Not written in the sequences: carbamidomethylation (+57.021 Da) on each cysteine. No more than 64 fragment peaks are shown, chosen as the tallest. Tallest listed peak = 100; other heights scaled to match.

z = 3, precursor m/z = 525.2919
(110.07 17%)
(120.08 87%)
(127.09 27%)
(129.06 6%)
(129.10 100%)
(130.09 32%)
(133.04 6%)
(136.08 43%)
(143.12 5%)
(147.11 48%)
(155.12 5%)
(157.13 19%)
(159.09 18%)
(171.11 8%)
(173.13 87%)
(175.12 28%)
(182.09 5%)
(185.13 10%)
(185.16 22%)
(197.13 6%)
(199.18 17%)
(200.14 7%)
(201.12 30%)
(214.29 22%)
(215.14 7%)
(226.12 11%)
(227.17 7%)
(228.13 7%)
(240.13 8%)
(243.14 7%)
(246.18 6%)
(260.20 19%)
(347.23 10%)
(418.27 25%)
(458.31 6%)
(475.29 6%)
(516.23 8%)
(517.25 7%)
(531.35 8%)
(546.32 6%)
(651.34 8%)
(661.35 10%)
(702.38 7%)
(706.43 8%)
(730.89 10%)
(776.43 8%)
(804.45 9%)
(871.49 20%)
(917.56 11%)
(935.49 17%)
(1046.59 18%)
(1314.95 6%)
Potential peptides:
#1 IGDNKELCLIASIK (confidence 35%)
#2 IGDNKEICLIASIK (confidence 30%)
#3 IGDNKELCLLASIK (confidence 30%)
The I/L forms fit the peaks equally well.
Marked peaks (best match):
147.11  y_1
260.20  y_2
347.23  y_3
418.27  y_4
531.35  y_5
1046.59  y_9
702.38  y_12^2
730.89  y_13^2
171.11  b_2
129.10  y_1-18
130.09  y_1-17
201.12  y_4-17^2
143.12  a_2
133.04  immonium C(cam)

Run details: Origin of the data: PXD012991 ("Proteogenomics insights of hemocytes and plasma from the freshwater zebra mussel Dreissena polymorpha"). Taxonomy: Dreissena polymorpha. Protein digestion was performed with trypsin. What were the spectra measured on? Q Exactive.